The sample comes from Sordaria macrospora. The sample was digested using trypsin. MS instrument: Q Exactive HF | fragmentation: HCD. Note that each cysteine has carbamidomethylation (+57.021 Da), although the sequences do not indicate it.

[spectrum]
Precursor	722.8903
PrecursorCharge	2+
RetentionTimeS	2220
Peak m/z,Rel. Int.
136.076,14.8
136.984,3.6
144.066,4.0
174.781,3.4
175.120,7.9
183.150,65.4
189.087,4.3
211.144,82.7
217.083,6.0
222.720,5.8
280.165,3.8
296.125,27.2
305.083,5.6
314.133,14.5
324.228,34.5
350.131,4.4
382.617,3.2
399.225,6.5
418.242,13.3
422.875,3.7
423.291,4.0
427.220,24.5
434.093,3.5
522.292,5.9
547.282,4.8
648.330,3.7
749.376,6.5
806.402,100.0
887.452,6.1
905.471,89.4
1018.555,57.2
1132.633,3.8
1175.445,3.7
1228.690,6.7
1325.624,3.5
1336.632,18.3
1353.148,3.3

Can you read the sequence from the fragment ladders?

Charge 2+ and m/z 722.8903 put the neutral mass of the precursor at 1443.766 Da.

y series, C-terminal end first, starting from the mass of water plus a proton (19.018):
y1 175.120: +156.102 = R
y(n) 418.242: +243.122 = a mass that would fit D + K, or R + S
y(n) 547.282: +129.040 = E
y(n) 648.330: +101.048 = T
y(n) 749.376: +101.046 = T
y(n) 806.402: +57.026 = G
y(n) 905.471: +99.069 = V
y(n) 1018.555: +113.084 = L/I
y(n) 1228.690: +210.135 = a mass that would fit L/I + P
Mass difference, last y ion to MH+: 216.08 = a mass that would fit D + T, or E + S

The b ions, taken from the N-terminus, build up from a proton (1.007):
b2 217.083: +216.076 = a mass that would fit D + T, or E + S
b3 314.133: +97.050 = P
b4 427.220: +113.087 = L/I

Combined: [216.076 Da]PLLVGTTE[243.122 Da]R. These steps give only the mass of each gap. L = Leu or Ile.

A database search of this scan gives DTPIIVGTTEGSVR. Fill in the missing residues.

216.076 = DT (calculated 216.075)
243.122 = GSV (calculated 243.122)
The peptide's calculated mass is 1443.757 Da.

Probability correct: 0.99
Peak labels:
* 175.120 = y1
* 183.150 = int PI-CO
* 189.087 = a2
* 211.144 = int PI
* 217.083 = b2
* 296.125 = b3-H2O
* 314.133 = b3
* 324.228 = int PII
* 399.225 = a4
* 418.242 = y4
* 427.220 = b4
* 522.292 = b5-H2O
* 547.282 = y5
* 648.330 = y6
* 749.376 = y7
* 806.402 = y8
* 887.452 = y9-H2O
* 905.471 = y9
* 1018.555 = y10
* 1228.690 = y12